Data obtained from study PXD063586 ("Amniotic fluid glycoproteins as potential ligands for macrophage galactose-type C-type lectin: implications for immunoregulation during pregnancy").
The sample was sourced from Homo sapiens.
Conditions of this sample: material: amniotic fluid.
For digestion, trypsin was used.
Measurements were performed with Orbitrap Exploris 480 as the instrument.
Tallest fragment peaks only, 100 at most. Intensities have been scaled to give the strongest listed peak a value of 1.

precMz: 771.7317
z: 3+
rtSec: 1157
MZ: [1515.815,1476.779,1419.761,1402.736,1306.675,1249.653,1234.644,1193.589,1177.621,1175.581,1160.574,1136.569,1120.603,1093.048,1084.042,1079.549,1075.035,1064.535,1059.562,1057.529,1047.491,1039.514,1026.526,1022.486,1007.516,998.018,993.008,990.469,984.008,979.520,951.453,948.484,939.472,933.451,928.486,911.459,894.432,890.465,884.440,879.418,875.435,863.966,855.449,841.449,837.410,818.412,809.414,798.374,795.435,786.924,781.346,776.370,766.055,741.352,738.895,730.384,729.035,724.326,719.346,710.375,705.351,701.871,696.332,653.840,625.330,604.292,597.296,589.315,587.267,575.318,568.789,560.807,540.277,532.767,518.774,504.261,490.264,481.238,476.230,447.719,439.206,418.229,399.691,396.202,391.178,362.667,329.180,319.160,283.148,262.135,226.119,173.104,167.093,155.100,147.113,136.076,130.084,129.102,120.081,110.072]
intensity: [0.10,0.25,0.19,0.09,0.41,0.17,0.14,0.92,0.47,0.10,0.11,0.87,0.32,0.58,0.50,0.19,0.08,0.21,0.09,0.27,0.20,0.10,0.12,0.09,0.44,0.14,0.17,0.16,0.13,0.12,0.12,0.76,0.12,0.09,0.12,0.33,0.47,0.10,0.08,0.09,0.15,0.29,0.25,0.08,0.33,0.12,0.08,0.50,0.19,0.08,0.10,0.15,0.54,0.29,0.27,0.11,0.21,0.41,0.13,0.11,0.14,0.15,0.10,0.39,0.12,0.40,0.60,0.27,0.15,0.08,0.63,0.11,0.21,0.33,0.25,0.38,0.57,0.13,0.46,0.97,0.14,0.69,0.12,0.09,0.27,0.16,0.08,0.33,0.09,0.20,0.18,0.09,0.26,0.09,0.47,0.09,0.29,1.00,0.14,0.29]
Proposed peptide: KAEEEHLGILGPQLH(cam)ADVGDK
Probability correct: 0.90
Precursor error: -1.2 ppm
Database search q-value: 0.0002
Protein: Ceruloplasmin (CP, P00450)
Position in protein: 799-819
Precursor neutral mass: 2312.173 Da
Fragment matches: 147.113 y1, 319.160 y3, 418.229 y4, 604.292 y6, 798.374 y7, 399.691 y7++, 911.459 y8, 1039.514 y9, 1136.569 y10, 568.789 y10++, 1193.589 y11, 597.296 y11++, 1306.675 y12, 653.840 y12++, 1419.761 y13, 1476.779 y14, 738.895 y14++, 795.435 y15++, 863.966 y16++, 928.486 y17++, 993.008 y18++, 1057.529 y19++, 705.351 y19+++, 1093.048 y20++, 729.035 y20+++, 329.180 b3, 587.267 b5, 724.326 b6, 362.667 b6++, 837.410 b7, 894.432 b8, 447.719 b8++, 1007.516 b9, 504.261 b9++, 1120.603 b10, 560.807 b10++, 1177.621 b11, 589.315 b11++, 1402.736 b13, 701.871 b13++, 1515.815 b14, 855.449 b15++, 948.484 b17++, 998.018 b18++, 1026.526 b19++, 1084.042 b20++, 129.102 y1-H2O, 130.084 y1-NH3, 781.346 y7-NH3, 391.178 y7-NH3++, 1022.486 y9-NH3, 1175.581 y11-H2O, 730.384 y14-NH3++, 786.924 y15-NH3++, 984.008 y18-H2O++, 439.206 b8-NH3++, 939.472 b17-H2O++, 1075.035 b20-H2O++, 696.332 a6, 809.414 a7, 979.520 a9, 766.055 prec-NH3+++, 226.119 int PQ, 719.346 int PQLH(cam)AD, 110.072 imm H